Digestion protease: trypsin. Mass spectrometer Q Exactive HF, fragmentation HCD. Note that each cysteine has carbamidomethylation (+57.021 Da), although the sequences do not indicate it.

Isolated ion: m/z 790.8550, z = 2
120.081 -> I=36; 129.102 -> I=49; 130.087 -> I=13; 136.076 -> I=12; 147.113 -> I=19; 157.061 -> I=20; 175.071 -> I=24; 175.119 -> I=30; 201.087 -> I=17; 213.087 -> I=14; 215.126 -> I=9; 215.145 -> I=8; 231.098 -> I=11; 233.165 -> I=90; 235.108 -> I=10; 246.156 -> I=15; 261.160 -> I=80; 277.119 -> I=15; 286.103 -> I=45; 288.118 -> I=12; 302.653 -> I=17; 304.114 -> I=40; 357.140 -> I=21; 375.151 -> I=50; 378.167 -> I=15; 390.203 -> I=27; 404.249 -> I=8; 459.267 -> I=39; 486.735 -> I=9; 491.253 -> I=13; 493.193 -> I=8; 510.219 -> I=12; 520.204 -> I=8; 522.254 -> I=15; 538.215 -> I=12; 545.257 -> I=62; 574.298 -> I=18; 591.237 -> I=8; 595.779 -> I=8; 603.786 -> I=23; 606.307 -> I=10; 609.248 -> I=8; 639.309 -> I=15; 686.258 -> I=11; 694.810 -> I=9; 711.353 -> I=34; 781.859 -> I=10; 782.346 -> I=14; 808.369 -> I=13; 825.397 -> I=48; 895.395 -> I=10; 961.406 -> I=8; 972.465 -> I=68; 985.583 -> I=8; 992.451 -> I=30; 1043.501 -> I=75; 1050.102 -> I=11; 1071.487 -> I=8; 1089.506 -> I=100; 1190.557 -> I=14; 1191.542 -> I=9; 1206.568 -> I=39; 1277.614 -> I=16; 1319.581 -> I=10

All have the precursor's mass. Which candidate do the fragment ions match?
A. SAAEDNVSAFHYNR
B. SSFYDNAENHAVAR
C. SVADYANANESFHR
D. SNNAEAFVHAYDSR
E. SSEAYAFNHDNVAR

Option: E; peptide: SSEAYAFNHDNVAR.

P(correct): 90%
Peak labels: F immonium 120.08; Y immonium 136.08; b2-H2O 157.06; b2 175.07; y1 175.12; internal-EA 201.09; internal-AY 235.11; y2 246.16; b3-H2O 286.10; internal-SEA 288.12; b3 304.11; b4-H2O 357.14; b4 375.15; y4 459.27; y8(2+) 486.74; a5 510.22; b5-H2O 520.20; y9(2+) 522.25; b5 538.22; y5 574.30; b6-H2O 591.24; y10(2+) 603.79; b6 609.25; y11(2+) 639.31; y6 711.35; prec-H2O(2+) 781.86; prec-NH3(2+) 782.35; y7-NH3 808.37; y7 825.40; y8 972.47; y9 1043.50; y10 1206.57; y11 1277.61
Probably mixed in: LFETPPSSDSDKEK (2+, m/z 790.38): y1 147.11; b2 261.16; b3 390.20; y3 404.25; b4 491.25; y5 606.31; y8 895.40; y9 992.45; y10 1089.51; y11 1190.56